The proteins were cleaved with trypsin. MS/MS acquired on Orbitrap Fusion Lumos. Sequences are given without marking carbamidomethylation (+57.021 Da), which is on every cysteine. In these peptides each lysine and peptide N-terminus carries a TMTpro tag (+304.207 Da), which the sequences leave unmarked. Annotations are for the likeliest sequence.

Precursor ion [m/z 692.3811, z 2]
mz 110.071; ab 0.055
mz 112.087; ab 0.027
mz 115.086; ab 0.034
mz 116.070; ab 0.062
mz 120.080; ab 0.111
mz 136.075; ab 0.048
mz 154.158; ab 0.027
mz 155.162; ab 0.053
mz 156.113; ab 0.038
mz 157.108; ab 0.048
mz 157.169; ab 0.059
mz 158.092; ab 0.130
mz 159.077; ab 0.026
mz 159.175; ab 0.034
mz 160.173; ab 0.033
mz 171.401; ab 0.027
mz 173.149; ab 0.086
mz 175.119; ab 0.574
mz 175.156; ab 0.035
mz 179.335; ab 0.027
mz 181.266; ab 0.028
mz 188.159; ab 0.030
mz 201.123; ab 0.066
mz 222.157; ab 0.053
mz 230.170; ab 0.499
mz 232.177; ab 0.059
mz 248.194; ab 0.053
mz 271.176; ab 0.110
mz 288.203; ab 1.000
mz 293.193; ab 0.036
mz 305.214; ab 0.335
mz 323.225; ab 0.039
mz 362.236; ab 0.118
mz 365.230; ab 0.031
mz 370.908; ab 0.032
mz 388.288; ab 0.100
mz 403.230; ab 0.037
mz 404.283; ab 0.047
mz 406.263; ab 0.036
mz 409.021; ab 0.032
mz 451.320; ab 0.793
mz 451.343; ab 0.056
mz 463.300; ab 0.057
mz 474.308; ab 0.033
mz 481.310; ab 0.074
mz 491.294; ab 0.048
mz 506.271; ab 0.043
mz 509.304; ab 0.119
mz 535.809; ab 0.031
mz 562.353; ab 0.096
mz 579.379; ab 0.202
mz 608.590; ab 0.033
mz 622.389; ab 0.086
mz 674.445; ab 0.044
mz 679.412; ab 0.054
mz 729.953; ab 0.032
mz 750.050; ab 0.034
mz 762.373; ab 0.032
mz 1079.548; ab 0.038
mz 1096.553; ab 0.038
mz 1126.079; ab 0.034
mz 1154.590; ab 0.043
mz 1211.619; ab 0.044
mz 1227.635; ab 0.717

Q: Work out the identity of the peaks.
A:
y1+ +R 175.119
y2+ +L 288.203
y3+ +D 403.230
y7+ 762.373
b1+ +G 362.236
b2+ +F 509.304
b3+ +L 622.389
b4+ +G 679.412
b8+ 1096.553
y1-H2O+ 157.108
y1-NH3+ 158.092
y2-NH3+ 271.176
b2-H2O+ 491.294
a2+ 481.310
immonium R-NH3 112.087
immonium F 120.080
whole tag 305.214

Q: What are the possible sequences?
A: GFLGSNTDLR
Probability: 99%

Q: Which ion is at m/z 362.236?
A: Ion: b1+. m/z: 362.236. Corresponds to the first residue (G), charge 1+.